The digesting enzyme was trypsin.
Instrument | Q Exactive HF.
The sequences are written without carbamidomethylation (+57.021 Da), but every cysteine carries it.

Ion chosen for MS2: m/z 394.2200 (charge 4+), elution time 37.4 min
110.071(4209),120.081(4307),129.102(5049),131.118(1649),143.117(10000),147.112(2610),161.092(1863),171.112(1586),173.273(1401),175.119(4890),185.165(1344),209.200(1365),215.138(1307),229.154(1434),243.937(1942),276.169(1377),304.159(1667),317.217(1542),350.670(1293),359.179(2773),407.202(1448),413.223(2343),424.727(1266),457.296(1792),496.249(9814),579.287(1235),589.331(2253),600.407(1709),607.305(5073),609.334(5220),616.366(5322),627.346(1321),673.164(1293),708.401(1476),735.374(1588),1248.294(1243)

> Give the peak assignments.
Imm-H = 110.07, y1+ = 175.12, a2+ = 215.14, y2+ = 276.17, y5++ = 304.16, y6-H2O++ = 359.18, y3+ = 413.22, y7++ = 424.73, b4-H2O+ = 496.25, y5+ = 607.31, b5-H2O+ = 609.33, b5+ = 627.35, b6-H2O+ = 708.40, y6+ = 735.37

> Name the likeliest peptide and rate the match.
ELRDLVLQGHHTR (0.99)

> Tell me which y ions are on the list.
y1, y2, y3, y5, y6 and y7.

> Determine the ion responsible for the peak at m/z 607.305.
You are looking at y5+ at m/z 607.305, which corresponds to the last 5 residues (GHHTR), charge 1+.